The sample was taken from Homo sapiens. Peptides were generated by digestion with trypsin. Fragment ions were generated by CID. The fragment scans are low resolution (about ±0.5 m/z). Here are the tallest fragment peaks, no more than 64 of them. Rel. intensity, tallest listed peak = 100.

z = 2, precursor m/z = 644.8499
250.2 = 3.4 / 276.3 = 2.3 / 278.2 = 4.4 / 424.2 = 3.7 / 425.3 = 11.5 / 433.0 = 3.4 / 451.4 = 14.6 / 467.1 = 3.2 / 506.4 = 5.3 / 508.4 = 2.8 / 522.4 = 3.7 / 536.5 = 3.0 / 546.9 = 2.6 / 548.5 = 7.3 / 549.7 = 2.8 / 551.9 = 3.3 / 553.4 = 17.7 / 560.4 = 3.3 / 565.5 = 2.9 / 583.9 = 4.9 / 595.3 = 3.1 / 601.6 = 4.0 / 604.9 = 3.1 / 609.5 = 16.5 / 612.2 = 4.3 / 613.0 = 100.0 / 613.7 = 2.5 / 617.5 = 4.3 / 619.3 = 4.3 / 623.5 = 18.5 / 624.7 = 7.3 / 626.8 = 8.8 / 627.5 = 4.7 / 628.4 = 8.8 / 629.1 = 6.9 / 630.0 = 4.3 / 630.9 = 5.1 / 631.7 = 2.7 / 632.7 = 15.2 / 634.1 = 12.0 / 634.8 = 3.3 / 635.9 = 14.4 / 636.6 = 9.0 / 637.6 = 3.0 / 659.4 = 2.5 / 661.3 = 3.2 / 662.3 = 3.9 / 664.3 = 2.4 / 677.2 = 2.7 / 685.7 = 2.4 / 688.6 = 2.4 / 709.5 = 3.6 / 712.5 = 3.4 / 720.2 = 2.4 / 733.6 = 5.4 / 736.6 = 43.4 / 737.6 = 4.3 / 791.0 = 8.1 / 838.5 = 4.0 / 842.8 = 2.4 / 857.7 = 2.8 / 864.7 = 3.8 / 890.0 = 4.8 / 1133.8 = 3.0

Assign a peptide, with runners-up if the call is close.
#1 NYFQPSTK(+304.21) - 95%

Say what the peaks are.
736.6 [y4] | 553.4 [b4] | 451.4 [y1] | 635.9 [prec-H2O^2] | 425.3 [b3] | 506.4 [y6^2] | 278.2 [b2] | 737.6 [y4 13C] | 838.5 [b7] | 864.7 [y5] | 250.2 [a2]

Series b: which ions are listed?
b2, b3, b4 and b7.

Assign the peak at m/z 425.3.
The m/z 425.3 peak is b3, meaning the first 3 residues (NYF), charge 1+.

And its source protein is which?
Nibrin (NBN, O60934), residues 457 to 464.